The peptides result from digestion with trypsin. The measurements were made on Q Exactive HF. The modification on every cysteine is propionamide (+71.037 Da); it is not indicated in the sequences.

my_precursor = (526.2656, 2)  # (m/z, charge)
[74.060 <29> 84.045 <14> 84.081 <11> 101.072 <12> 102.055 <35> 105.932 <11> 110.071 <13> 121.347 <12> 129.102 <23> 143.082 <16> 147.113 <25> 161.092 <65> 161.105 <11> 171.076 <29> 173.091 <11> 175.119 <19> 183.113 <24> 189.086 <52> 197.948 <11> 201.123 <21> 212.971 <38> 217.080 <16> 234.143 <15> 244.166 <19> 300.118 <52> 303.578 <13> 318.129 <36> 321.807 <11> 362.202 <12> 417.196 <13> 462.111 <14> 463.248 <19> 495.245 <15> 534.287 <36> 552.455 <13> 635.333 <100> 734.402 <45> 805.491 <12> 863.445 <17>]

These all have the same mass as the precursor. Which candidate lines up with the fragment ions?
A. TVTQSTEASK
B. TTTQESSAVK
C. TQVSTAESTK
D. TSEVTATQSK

Answer: D (TSEVTATQSK).

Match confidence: near certain, 99%
Identified fragments: 74.06 [a(1)] | 84.05 [immonium E-H2O] | 84.08 [immonium K-NH3] | 101.07 [immonium Q] | 102.06 [immonium E] | 129.10 [y(1)-H2O] | 147.11 [y(1)] | 161.09 [a(2)] | 171.08 [b(2)-H2O] | 173.09 [TA internal] | 183.11 [VT-H2O internal] | 189.09 [b(2)] | 201.12 [VT internal] | 217.08 [SE internal] | 234.14 [y(2)] | 300.12 [b(3)-H2O] | 318.13 [b(3)] | 362.20 [y(3)] | 417.20 [b(4)] | 463.25 [y(4)] | 534.29 [y(5)] | 635.33 [y(6)] | 734.40 [y(7)] | 863.45 [y(8)]